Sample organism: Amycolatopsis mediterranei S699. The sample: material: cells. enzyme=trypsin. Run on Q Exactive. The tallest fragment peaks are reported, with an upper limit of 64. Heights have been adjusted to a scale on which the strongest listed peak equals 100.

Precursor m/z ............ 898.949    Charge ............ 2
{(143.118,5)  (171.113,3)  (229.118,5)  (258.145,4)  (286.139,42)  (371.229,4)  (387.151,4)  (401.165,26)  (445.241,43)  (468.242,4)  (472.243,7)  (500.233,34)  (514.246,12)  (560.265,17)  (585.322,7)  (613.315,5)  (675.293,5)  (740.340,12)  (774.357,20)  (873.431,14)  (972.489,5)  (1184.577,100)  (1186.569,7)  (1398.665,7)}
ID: IDGIDVPDVVVDDPSGGK - almost certain, 99%
Modified residues: none
Formula: C77H125N19O30
Source protein: 2-oxoglutarate ferredoxin oxidoreductase subunit alpha (RAM_02775, A0A9R0NR10)
Protein positions: 515-532
Order not shown by the fragments: I1-D2, P7-D8, P14-K18
Ions assigned:
143.118: internal-GI-CO
171.113: internal-GI
229.118: b2
258.145: a3
286.139: b3
401.165: internal-DGID
445.241: y5
514.246: b5
560.265: y6
585.322: a6
613.315: b6
675.293: y7
774.357: y8
873.431: y9
972.489: y10
1184.577: y12
1398.665: y14